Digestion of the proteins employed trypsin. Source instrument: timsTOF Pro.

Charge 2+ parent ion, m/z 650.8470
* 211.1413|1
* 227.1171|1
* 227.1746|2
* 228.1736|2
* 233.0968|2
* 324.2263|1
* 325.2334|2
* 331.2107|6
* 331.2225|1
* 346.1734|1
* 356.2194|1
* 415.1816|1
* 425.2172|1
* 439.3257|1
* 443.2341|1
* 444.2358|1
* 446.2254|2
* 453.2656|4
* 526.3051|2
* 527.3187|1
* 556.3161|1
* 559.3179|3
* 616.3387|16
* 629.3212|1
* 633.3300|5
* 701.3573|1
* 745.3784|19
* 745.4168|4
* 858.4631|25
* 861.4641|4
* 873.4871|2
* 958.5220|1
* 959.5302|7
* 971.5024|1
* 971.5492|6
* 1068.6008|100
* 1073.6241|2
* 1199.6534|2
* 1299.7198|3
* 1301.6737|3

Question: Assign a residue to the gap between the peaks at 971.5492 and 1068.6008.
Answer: gap=97.0516; residue=proline (P); residue mass=97.0528

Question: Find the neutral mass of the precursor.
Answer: Neutral mass = 2 × (m/z − 1.00728) = 1299.679 Da.

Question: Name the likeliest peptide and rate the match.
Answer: TMPLLEGLDGVR 0.99

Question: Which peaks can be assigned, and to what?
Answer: 1068.6008 (y10) | 858.4631 (y8) | 745.3784 (y7) | 616.3387 (y6) | 971.5492 (y9) | 331.2107 (y3) | 559.3179 (y5) | 1199.6534 (y11) | 233.0968 (b2) | 227.1746 (LL internal) | 211.1413 (PL internal) | 425.2172 (b4-H2O) | 556.3161 (b5) | 324.2263 (PLL internal) | 356.2194 (LLE internal) | 415.1816 (EGLD internal) | 443.2341 (b4)

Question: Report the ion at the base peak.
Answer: m/z: 1068.6008 | Ion: y10 | Description: the last 10 residues (PLLEGLDGVR), charge 1+

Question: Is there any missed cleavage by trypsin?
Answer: Count: 0.

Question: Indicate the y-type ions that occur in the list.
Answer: y3, y5, y6, y7, y8, y9, y10 and y11.

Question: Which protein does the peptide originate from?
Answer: Tyrosine--tRNA ligase (Amuc_0140, B2ULU0), residues 213 to 224.